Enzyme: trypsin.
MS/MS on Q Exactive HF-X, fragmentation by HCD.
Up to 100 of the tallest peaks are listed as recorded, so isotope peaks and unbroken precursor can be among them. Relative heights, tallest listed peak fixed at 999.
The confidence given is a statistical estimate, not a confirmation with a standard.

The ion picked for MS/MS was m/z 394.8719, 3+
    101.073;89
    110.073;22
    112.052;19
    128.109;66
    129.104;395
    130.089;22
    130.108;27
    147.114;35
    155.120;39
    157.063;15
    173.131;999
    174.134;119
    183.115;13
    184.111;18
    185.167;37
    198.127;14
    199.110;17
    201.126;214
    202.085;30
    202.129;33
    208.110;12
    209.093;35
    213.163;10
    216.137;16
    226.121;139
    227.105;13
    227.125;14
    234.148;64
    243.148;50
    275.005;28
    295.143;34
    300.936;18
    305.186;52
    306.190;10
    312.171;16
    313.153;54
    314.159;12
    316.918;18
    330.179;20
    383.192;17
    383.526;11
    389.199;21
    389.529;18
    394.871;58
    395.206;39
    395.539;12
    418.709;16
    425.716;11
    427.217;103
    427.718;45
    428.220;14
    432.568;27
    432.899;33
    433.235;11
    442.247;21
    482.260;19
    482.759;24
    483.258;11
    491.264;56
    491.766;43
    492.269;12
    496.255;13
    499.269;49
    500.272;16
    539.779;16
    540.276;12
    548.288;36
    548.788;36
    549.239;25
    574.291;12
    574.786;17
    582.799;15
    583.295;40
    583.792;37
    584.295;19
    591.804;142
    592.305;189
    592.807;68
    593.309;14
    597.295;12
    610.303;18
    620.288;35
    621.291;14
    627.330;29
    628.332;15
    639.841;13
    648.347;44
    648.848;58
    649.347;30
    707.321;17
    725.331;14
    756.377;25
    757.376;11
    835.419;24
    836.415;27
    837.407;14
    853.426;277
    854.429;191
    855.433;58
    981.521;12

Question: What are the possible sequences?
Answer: SNKPEQGHASK
Confidence: 0.99
Runners-up: none

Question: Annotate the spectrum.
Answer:
ion	m/z
imm Q	101.073
imm H	110.073
y1-H2O	129.104
y1-NH3	130.089
y1-H2O M+1	130.108
y1	147.114
b2	202.085
y2-H2O	216.137
y2	234.148
y3	305.186
y3 M+1	306.190
b3-H2O	312.171
b3-NH3	313.153
b3-NH3 M+1	314.159
b3	330.179
precursor-NH3³⁺	389.199
precursor-NH3³⁺ M+1	389.529
precursor³⁺	394.871
precursor³⁺ M+1	395.206
precursor³⁺ M+2	395.539
y8²⁺	427.217
y8²⁺ M+1	427.718
y8²⁺ M+2	428.220
y4	442.247
y9-H2O²⁺	482.260
y9²⁺	491.264
y9²⁺ M+1	491.766
y9²⁺ M+2	492.269
y5	499.269
y5 M+1	500.272
y10-NH3²⁺	539.779
y10-NH3²⁺ M+1	540.276
y10²⁺	548.288
y10²⁺ M+1	548.788
precursor²⁺	591.804
precursor²⁺ M+1	592.305
precursor²⁺ M+2	592.807
precursor²⁺ M+3	593.309
y6-NH3	610.303
internal PEQGHA	620.288
internal PEQGHA M+1	621.291
y6	627.330
y6 M+1	628.332
y7	756.377
y7 M+1	757.376
y8-H2O	835.419
y8	853.426
y8 M+1	854.429
y8 M+2	855.433
y9	981.521